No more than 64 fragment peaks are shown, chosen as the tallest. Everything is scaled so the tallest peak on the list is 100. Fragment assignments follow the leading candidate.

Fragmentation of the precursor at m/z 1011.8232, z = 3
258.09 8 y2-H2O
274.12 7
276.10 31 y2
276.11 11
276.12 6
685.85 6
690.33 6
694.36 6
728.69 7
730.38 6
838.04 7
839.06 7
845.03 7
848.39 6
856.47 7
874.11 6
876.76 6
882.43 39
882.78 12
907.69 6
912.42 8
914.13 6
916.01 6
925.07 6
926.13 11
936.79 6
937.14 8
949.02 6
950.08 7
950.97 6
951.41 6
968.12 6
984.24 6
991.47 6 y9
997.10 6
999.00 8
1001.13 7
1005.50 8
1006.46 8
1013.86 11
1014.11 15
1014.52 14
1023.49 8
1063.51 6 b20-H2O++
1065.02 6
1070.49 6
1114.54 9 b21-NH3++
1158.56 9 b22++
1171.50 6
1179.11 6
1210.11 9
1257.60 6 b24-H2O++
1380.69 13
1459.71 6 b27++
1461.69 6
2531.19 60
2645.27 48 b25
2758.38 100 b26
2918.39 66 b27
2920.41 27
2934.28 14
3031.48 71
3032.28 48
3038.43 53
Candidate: WIKSVDPSRPVQYEGGGADTTATDIIC[+57.0215]P (0.60)

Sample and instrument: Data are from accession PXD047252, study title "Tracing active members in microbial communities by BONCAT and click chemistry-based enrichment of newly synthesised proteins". Organisms in this study: Saccharomyces cerevisiae and Escherichia coli str. K-12 substr. W3110. The sample: extract: newly synthesised protein eluate (amino acid-blocked streptavidin beads). Enzymatic digestion was performed using trypsin. The measurements were made on Bruker Daltonics timsTOF series.